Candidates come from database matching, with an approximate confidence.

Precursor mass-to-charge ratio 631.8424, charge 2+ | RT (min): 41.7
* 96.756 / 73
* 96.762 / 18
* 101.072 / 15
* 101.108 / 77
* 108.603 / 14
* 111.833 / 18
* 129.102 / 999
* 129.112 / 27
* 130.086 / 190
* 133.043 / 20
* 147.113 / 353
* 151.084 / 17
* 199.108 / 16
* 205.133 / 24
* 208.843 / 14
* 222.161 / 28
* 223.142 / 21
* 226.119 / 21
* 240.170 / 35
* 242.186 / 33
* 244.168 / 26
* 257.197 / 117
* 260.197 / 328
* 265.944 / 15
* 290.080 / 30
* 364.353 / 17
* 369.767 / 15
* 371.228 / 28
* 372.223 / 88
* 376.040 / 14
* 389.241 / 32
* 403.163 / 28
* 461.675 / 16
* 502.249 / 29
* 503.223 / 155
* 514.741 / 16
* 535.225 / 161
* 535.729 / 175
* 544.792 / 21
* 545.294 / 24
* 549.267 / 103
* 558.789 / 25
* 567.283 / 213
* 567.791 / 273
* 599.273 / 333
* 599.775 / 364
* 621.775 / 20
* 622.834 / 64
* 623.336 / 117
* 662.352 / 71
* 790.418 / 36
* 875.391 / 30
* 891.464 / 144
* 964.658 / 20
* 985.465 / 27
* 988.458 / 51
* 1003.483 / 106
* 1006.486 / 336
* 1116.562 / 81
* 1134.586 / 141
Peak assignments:
147.113,y1 +K
260.197,y2 +L
389.241,y3 +E
549.267,y4 +C[Carbamidomethyl]
662.352,y5 +I
790.418,y6 +Q
891.464,y7 +T
1006.486,y8 +D
1134.586,y9 +K
567.791,y9 2+
257.197,b2 +KK
372.223,b3 +D
1003.483,b8
502.249,b8 2+
1116.562,b9 +L
558.789,b9 2+
129.102,y1-H2O
130.086,y1-NH3
242.186,y2-H2O
371.228,y3-H2O
988.458,y8-H2O
240.170,b2-NH3
985.465,b8-H2O
101.108,a1
622.834,precursor-H2O 2+
623.336,precursor-NH3 2+
290.080,internal-C[Carbamidomethyl]E
403.163,internal-IC[Carbamidomethyl]E
101.072,imm. Q
133.043,imm. C(cam)
Plausible peptides:
  KKDTQIC[Carbamidomethyl]ELK, probability 0.99
Theoretical neutral mass: 1261.6700 Da
Precursor error: +0.2 ppm
Explained intensity: 67%
Bonds covered: 9 of 9
Protein match: Mesencephalic astrocyte-derived neurotrophic factor homolog (TRIADDRAFT_37028, B3RIB4)

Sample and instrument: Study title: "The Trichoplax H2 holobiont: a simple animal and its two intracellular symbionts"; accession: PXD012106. organism=Trichoplax sp. H2. Conditions of this sample: material: whole animals. Digestion: trypsin. Instrument = Q Exactive; fragmentation = HCD.